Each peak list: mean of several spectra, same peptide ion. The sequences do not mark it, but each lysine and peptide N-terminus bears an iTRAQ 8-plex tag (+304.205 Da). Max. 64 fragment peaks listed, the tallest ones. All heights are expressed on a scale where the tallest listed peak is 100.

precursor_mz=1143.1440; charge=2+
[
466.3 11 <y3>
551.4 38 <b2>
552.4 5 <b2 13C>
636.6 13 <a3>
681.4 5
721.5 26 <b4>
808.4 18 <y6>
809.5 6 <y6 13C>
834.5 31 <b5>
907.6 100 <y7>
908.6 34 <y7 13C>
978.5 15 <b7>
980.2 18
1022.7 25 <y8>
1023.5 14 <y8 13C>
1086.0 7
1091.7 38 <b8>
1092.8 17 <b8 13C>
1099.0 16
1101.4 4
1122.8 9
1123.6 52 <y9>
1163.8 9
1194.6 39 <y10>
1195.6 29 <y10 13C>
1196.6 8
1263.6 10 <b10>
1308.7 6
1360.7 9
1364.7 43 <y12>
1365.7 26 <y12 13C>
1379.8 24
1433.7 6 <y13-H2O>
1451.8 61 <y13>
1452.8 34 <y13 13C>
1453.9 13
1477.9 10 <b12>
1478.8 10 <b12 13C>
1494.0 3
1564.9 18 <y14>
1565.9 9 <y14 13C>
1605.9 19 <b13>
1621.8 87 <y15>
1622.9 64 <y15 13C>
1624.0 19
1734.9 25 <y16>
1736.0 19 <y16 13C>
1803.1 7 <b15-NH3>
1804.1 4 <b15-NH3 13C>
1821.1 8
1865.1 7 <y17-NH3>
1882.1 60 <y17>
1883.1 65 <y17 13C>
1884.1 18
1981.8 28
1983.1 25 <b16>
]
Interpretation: VFIGLSGLATDVQTLYQR
Certainty: 99%
Theoretical neutral mass: 2284.2734 Da
Intensity explained: 85%
Bond coverage: 15 of 17
Species: Arabidopsis thaliana
Order not shown by the fragments: T14-L15, Q17-R18

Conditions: Species of origin: Arabidopsis thaliana. The peptide ions were fragmented by CID. Fragments were measured at unit resolution, so match them within 0.5 m/z.